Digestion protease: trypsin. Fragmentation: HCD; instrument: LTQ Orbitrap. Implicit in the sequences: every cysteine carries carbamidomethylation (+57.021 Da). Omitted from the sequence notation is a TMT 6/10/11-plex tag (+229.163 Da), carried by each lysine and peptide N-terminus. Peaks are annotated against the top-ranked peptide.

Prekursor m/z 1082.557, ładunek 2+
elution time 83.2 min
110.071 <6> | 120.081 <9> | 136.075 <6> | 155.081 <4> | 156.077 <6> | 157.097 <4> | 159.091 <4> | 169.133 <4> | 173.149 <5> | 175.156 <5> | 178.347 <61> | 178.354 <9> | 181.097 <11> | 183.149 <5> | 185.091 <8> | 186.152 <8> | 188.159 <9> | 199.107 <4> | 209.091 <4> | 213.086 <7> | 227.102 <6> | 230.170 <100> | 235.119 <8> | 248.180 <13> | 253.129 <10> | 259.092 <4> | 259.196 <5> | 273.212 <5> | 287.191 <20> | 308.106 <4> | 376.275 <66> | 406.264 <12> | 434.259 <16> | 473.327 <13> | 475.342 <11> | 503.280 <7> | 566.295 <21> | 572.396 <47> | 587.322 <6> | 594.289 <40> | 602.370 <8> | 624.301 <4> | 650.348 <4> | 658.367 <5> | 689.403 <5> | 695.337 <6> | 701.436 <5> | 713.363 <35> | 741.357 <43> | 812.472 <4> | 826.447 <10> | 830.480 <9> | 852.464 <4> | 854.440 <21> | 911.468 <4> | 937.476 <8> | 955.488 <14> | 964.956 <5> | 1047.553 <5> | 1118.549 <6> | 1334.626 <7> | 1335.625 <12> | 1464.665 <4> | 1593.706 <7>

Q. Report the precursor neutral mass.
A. Take the m/z, subtract 1.00728, multiply what remains by 2, and you get 2163.099 Da.

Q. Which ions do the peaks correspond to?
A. y1 +K (376.28); y2 +V (475.34); y3 +P (572.40); y4 +E (701.44); y5 +E (830.48); b1 +G (287.19); b2 +F (434.26); b3 +C (594.29); b4 +F (741.36); b5 +I (854.44); b6 +T (955.49); b7 +Y (1118.55); b9 +TD (1334.63); y5-H2O (812.47); b6-H2O (937.48); a1 (259.20); a2 (406.26); a3 (566.30); a4 (713.36); a5 (826.45); int EP-CO (199.11); int EP-H2O (209.09); int EP (227.10); int EE (259.09); int FC (308.11); immonium F (120.08); immonium Y (136.08); whole tag (230.17)

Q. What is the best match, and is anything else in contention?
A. GFCFITYTDEEPVK (confidence 99%)

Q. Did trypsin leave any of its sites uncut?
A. Zero missed sites.